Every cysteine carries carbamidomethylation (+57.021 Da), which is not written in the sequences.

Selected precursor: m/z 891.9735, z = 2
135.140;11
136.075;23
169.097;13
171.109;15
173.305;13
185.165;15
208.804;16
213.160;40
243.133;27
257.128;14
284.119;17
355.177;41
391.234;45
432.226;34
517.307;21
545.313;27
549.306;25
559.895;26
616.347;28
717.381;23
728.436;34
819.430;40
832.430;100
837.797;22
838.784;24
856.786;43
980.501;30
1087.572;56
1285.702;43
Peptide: VLLETFTFPADSAPFK (90%)
Modified residues: none; Calculated monoisotopic mass: 1781.9240 Da; Mass error: +4.7 ppm; Explained intensity: 26%; Bond coverage: 4 of 15; Neutral mass: 1781.932 Da
Identified fragments: 391.234: y3, 549.306: y5, 832.430: y8, 213.160: b2, 185.165: a2

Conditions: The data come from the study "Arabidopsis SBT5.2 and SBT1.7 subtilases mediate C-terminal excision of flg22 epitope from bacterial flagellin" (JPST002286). Sample details: organism: Arabidopsis thaliana; strain: Columbia; material: native 2D gel piece of submerged culture medium; genotype: wild type; medium: B5 liquid medium with 1% sucrose; extract: in-gel Lys-C/trypsin digest. Proteins were subjected to digestion with trypsin. Instrument: Q Exactive (fragmentation by HCD).